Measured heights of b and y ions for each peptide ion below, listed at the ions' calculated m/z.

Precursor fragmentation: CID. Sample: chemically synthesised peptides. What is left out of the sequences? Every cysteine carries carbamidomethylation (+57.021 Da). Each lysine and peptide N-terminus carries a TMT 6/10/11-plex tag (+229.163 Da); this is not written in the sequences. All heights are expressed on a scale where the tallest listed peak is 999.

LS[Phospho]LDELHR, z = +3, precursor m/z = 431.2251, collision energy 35
- 156.593=140 y(2)++
- 175.119=569 y(1)+
- 213.135=450 y(3)++
- 277.656=470 y(4)++
- 312.178=999 y(2)+
- 335.169=390 y(5)++
- 343.254=390 b(1)+
- 391.711=430 y(6)++
- 425.262=769 y(3)+
- 475.211=70 y(7)++
- 510.253=410 b(2)+
- 554.305=509 y(4)+
- 559.278=420 b(7)++
- 623.337=60 b(3)+
- 669.331=130 y(5)+
- 738.364=310 b(4)+
- 782.416=20 y(6)+
- 867.406=220 b(5)+
- 980.490=40 b(6)+

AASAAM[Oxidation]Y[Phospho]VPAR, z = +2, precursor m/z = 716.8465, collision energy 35
- 301.207=10 b(1)+
- 343.209=20 y(3)+
- 372.244=10 b(2)+
- 459.276=10 b(3)+
- 530.314=10 b(4)+
- 601.351=10 b(5)+
- 685.307=999 y(5)+
- 903.379=10 y(7)+
- 1061.449=10 y(9)+
- 1090.484=30 b(8)+
- 1258.574=10 b(10)+

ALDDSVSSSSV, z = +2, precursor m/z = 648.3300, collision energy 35
- 205.118=121 y(2)+
- 292.150=91 y(3)+
- 301.207=30 b(1)+
- 379.182=91 y(4)+
- 414.291=61 b(2)+
- 466.214=484 y(5)+
- 565.283=91 y(6)+
- 731.377=91 b(5)+
- 830.446=999 b(6)+
- 917.478=363 b(7)+
- 1004.510=363 b(8)+
- 1091.542=424 b(9)+

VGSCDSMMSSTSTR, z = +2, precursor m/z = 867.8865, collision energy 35
- 329.239=80 b(1)+
- 386.260=30 b(2)+
- 464.246=20 y(4)+
- 473.292=60 b(3)+
- 551.278=30 y(5)+
- 633.323=60 b(4)+
- 638.310=70 y(6)+
- 703.771=20 y(13)++
- 748.350=729 b(5)+
- 769.351=80 y(7)+
- 835.382=999 b(6)+
- 900.391=50 y(8)+
- 966.422=170 b(7)+
- 987.423=739 y(9)+
- 1097.463=120 b(8)+
- 1102.450=70 y(10)+
- 1184.495=100 b(9)+
- 1262.481=50 y(11)+
- 1271.527=40 b(10)+
- 1349.513=50 y(12)+
- 1372.574=30 b(11)+
- 1406.534=250 y(13)+
- 1459.606=10 b(12)+
- 1560.654=50 b(13)+